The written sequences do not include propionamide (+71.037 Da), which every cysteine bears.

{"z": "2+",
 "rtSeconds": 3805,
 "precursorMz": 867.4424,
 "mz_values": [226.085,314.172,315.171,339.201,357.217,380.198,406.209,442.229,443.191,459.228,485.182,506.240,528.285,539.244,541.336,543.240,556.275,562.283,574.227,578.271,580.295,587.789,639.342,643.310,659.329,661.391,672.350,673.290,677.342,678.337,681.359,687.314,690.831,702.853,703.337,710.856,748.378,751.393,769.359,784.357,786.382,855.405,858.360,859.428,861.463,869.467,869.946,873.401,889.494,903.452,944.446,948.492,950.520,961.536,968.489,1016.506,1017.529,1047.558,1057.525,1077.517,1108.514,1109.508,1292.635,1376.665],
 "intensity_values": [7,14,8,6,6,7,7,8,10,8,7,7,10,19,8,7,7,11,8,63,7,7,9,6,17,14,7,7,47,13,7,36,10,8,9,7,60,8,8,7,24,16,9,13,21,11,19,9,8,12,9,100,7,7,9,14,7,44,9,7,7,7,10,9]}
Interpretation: IAEQNMVSIAVGCATR - 99%
Chemical formula: C71H124N22O24S2
Precursor error: +5.9 ppm
Share of listed intensity explained: 58%
Bond coverage: 9 of 15
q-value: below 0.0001
From protein: Transketolase (TKT, P29401)
Position in protein: 364-379
Taxon: Homo sapiens
Measured neutral mass: 1732.870 Da
Termini: one end was not made by the enzyme
Residues whose order the peaks leave open: I1-E3, G12-R16
Peak annotations:
| m/z | ion |
|---|---|
| 314.172 | b3 |
| 442.229 | b4 |
| 443.191 | internal AEQN |
| 539.244 | b5-NH3 |
| 556.275 | b5 |
| 578.271 | y5 |
| 659.329 | y6-H2O |
| 677.342 | y6 |
| 687.314 | b6 |
| 710.856 | y13^2 |
| 748.378 | y7 |
| 769.359 | b7-NH3 |
| 786.382 | b7 |
| 855.405 | b8-H2O |
| 861.463 | y8 |
| 948.492 | y9 |
| 968.489 | b9-H2O |
| 1047.558 | y10 |
| 1057.525 | b10 |
| 1292.635 | y12 |

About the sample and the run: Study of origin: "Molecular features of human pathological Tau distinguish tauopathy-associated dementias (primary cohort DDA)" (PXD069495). The sample under study is from Homo sapiens. Recorded for this sample: material: cerebral cortex; clinical group: chronic traumatic encephalopathy; extract: sarkosyl-insoluble fraction. The sample was digested using trypsin. Data acquired on timsTOF Pro.